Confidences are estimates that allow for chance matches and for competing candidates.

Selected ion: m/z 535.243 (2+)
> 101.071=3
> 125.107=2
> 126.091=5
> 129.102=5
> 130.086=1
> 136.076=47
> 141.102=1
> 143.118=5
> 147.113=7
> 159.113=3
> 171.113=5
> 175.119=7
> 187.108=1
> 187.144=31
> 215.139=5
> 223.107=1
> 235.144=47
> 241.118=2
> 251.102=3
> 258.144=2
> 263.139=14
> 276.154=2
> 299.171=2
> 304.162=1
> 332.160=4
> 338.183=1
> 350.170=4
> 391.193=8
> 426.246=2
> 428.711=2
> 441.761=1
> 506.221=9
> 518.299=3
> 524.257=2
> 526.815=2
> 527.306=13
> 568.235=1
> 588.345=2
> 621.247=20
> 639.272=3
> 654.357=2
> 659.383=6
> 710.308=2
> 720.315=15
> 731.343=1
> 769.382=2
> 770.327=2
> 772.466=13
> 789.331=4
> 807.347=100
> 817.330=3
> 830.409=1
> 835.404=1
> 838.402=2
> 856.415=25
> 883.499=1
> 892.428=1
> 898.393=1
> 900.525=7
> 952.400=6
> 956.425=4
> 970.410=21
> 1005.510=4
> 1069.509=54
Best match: VYSVDDSER
Estimated confidence: very high, 99%
PTMs: none
Matched intensity: 57%
Residues the ladder does not order: none
Annotated peaks:
> 101.071=3 "unknown"
> 125.107=2 "unknown"
> 126.091=5 "unknown"
> 129.102=5 "unknown"
> 130.086=1 "unknown"
> 136.076=47 "immonium Y"
> 141.102=1 "unknown"
> 143.118=5 "unknown"
> 147.113=7 "unknown"
> 159.113=3 "int. SV-CO"
> 171.113=5 "unknown"
> 175.119=7 "y1"
> 187.108=1 "int. SV"
> 187.144=31 "unknown"
> 215.139=5 "unknown"
> 223.107=1 "int. YS-CO"
> 235.144=47 "a2"
> 241.118=2 "unknown"
> 251.102=3 "int. YS"
> 258.144=2 "unknown"
> 263.139=14 "b2"
> 276.154=2 "unknown"
> 299.171=2 "unknown"
> 304.162=1 "y2"
> 332.160=4 "b3-H2O"
> 338.183=1 "unknown"
> 350.170=4 "b3"
> 391.193=8 "y3"
> 426.246=2 "unknown"
> 428.711=2 "unknown"
> 441.761=1 "unknown"
> 506.221=9 "y4"
> 518.299=3 "unknown"
> 524.257=2 "unknown"
> 526.815=2 "unknown"
> 527.306=13 "unknown"
> 568.235=1 "unknown"
> 588.345=2 "unknown"
> 621.247=20 "y5"
> 639.272=3 "unknown"
> 654.357=2 "unknown"
> 659.383=6 "unknown"
> 710.308=2 "unknown"
> 720.315=15 "y6"
> 731.343=1 "unknown"
> 769.382=2 "unknown"
> 770.327=2 "unknown"
> 772.466=13 "unknown"
> 789.331=4 "y7-H2O"
> 807.347=100 "y7"
> 817.330=3 "unknown"
> 830.409=1 "unknown"
> 835.404=1 "unknown"
> 838.402=2 "unknown"
> 856.415=25 "unknown"
> 883.499=1 "unknown"
> 892.428=1 "unknown"
> 898.393=1 "unknown"
> 900.525=7 "unknown"
> 952.400=6 "y8-H2O"
> 956.425=4 "unknown"
> 970.410=21 "y8"
> 1005.510=4 "unknown"
> 1069.509=54 "unknown"

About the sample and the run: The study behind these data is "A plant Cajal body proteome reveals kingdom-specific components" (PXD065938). The material is from Nicotiana benthamiana. Recorded for this sample: material: leaf nuclear fractions and isolated Cajal bodies; extract: fluorescence-activated sorted nuclei and particles, crosslink reversed; method: label-free, Orbitrap Exploris 480, top20 HCD; pooled peak list. The digest was prepared with trypsin. Fragment m/z values are singly charged equivalents where a charge could be assigned, and as recorded otherwise.